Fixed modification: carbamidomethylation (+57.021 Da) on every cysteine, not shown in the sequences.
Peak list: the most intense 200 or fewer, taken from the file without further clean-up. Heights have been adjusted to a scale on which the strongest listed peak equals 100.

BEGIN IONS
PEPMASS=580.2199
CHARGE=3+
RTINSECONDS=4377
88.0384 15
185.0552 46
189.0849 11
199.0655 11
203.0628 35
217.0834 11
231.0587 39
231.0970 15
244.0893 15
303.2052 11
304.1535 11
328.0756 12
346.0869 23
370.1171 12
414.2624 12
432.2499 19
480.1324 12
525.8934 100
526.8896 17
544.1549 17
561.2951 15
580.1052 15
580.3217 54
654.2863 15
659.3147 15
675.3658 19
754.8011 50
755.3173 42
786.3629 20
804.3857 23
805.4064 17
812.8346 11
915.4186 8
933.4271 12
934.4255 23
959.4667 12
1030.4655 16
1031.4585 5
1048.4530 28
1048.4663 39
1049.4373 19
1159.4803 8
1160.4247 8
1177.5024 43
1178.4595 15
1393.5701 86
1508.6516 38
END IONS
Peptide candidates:
1) DDDSEEDEENEERK [99%]
Precursor mass error: -4.1 ppm | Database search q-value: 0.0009 | Taxon: Helicobacter pylori | Neutral mass: 1737.638 Da | Residues the ladder does not order: S4-E5, E9-N10, E12-K14
Peaks accounted for: a1 88.0384; int(SE-28) 189.0849; a2 203.0628; int(SE) 217.0834; b2 231.0587; b3-18 328.0756; b3 346.0869; y3 432.2499; b5-18 544.1549; y4 561.2951; y12^2+ 754.8011; y6-18 786.3629; y6 804.3857; y7-18 915.4186; y7 933.4271; y8 1048.4530; y9-18 1159.4803; y9 1177.5024; y11 1393.5701

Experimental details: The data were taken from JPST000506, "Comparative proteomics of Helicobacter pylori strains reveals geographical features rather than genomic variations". The study profiles the whole proteomes of 7 Helicobacter pylori strains by LC-MS/MS. It searches the data against a non-redundant tryptic peptide database built from 52 sequenced H. pylori genomes, so that strains without a sequenced genome can also be analysed. Strains are clustered by proteome profile and compared with genome-based clustering, and phosphorylation sites are identified. Sample details: organism: Helicobacter pylori. Cleavage enzyme: trypsin.